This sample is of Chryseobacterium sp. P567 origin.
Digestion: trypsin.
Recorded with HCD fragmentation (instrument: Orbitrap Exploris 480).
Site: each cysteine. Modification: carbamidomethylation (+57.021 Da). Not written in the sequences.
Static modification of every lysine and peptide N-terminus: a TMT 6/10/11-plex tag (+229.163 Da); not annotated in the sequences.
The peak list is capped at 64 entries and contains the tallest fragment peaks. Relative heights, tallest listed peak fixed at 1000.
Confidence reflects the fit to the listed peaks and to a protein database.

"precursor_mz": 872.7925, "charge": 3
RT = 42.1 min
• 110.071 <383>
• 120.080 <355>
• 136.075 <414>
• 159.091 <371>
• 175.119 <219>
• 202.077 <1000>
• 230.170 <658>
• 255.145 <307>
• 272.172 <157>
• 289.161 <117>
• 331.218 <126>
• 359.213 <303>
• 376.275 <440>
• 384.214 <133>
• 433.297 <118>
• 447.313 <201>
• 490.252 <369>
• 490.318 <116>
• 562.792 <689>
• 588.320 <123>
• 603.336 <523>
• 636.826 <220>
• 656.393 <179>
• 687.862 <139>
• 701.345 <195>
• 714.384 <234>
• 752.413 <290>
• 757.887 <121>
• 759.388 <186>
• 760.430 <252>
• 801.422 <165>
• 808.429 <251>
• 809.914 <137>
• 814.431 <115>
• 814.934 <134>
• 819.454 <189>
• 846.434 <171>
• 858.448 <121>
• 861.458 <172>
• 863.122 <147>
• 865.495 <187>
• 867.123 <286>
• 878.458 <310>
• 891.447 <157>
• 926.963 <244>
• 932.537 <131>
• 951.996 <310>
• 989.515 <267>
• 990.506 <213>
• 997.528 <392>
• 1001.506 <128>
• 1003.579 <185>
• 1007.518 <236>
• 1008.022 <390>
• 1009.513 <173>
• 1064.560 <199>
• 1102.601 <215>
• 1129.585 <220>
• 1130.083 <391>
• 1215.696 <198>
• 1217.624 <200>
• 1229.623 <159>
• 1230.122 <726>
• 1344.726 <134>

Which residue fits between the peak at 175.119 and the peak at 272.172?
A residue mass of 97.053, that of proline (P), matches the observed gap of 97.053.

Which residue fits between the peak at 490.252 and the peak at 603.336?
The spacing comes out at 113.084. That corresponds to leucine or isoleucine (L/I), residue mass 113.084.

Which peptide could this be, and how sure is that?
EMLPTAERDEILQFIQNSPR - 0.99

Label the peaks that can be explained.
120.080,imm. F
175.119,y1
230.170,tag ion
255.145,y2-NH3
272.172,y2
331.218,a1
359.213,b1
490.252,b2
603.336,b3
636.826,b9++
701.345,b10++
714.384,y6
757.887,b11++
808.429,y13++
814.431,b12++
814.934,b12++ M+1
861.458,y7
867.123,prec-NH3+++
878.458,b13++
951.996,b14++
989.515,y8
1001.506,b7
1007.518,y17++
1008.022,y17++ M+1
1102.601,y9
1129.585,b17++
1130.083,b17++ M+1
1215.696,y10
1344.726,y11

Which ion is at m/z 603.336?
m/z 603.336 is identified as b3, representing the first 3 residues (EML), charge 1+.

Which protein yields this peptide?
Acyl-ACP--UDP-N-acetylglucosamine O-acyltransferase (EG352_10240, A0A1Z3W3Q0, Chryseobacterium indologenes), residues 232 to 251; the same sequence is also encoded elsewhere (other genes: 3).

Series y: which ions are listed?
y1, y2, y6, y7, y8, y9, y10, y11, y13 and y17.

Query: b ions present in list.
b1, b2, b3, b7, b9, b10, b11, b12, b13, b14 and b17.